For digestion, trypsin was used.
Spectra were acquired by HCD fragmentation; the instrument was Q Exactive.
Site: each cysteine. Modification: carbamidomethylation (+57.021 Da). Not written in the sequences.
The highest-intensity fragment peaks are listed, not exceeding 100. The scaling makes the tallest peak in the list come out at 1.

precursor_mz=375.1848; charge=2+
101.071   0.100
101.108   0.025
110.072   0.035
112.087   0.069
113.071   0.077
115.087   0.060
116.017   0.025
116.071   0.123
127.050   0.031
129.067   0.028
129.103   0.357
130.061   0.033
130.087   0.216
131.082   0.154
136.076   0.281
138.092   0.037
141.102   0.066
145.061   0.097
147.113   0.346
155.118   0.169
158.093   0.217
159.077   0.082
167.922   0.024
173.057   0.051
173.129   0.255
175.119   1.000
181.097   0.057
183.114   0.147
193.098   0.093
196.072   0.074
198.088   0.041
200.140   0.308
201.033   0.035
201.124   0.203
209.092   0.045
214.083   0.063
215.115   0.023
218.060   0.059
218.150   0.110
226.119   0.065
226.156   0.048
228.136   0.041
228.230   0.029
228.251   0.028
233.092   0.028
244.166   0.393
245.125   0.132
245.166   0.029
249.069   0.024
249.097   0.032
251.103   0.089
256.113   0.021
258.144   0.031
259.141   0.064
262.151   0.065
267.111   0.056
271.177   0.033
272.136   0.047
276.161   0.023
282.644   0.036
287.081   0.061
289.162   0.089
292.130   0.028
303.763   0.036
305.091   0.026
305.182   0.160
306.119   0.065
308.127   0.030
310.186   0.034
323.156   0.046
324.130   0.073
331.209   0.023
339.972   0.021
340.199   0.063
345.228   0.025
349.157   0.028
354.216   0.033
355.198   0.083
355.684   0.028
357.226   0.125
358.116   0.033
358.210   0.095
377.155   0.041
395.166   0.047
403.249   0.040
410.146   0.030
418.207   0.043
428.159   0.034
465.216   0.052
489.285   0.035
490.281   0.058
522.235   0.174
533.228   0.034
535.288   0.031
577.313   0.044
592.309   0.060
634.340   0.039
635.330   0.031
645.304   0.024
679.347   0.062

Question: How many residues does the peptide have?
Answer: 7 residues.

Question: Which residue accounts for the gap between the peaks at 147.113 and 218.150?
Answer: Observed 71.037, residue mass 71.037, matched to alanine (A).

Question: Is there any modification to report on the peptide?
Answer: Negative.

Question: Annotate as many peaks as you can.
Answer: 101.11 -> K immonium, 129.10 -> y1-H2O, 130.09 -> y1-NH3, 147.11 -> y1, 200.14 -> a2, 201.12 -> y2-NH3, 218.15 -> y2, 228.14 -> b2, 305.18 -> y3, 428.16 -> b4-NH3, 465.22 -> y4, 522.24 -> y5, 635.33 -> y6

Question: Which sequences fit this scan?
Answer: NLGCSAK (0.99)

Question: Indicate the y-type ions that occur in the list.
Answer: y1, y2, y3, y4, y5 and y6.

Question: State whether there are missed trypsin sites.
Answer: Missed sites: 0.

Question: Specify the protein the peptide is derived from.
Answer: Dolichyl-diphosphooligosaccharide--protein glycosyltransferase subunit 2 (OstDelta, Q7K110), residues 98 to 104.

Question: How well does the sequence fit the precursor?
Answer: The error is +1.7 ppm, given a calculated m/z of 375.1842.